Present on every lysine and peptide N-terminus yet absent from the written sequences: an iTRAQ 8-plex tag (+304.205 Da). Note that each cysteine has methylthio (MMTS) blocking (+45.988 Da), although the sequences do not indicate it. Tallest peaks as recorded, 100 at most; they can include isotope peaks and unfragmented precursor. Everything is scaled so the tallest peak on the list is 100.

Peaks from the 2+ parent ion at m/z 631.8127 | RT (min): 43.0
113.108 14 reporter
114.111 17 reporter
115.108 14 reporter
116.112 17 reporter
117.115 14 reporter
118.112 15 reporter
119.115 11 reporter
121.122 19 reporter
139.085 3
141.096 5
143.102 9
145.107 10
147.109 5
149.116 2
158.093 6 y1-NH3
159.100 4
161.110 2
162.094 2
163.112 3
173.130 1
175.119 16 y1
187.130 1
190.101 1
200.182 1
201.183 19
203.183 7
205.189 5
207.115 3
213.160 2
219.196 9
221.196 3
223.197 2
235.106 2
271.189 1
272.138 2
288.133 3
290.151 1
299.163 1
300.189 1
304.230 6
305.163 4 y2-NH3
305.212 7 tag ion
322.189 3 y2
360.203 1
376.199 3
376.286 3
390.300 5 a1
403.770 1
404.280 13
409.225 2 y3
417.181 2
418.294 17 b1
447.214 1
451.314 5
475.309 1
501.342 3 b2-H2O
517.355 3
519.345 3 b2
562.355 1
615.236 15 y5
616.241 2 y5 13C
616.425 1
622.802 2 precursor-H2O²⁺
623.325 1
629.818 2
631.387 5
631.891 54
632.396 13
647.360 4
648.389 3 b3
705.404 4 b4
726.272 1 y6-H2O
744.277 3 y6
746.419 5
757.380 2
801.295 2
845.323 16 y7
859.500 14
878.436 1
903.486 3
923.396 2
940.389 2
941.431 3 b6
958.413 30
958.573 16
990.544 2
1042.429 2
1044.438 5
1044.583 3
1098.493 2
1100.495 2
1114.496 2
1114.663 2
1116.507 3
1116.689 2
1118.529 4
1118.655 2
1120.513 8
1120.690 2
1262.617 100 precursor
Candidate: LTEGCSFR
Est. probability: 0.99
Lower-ranked matches: nothing close
Modified residues: only the fixed ones
Molecular formula: C46[13C]7H87N14[15N]O16S2
Calculated mass: 1261.6102 Da
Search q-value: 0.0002
Observed mass: 1261.611 Da
Order not shown by the fragments: none

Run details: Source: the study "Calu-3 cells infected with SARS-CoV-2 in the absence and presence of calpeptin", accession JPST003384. The analysed material came from Homo sapiens. The sample was digested using trypsin. Measurements were performed with TripleTOF 5600 as the instrument.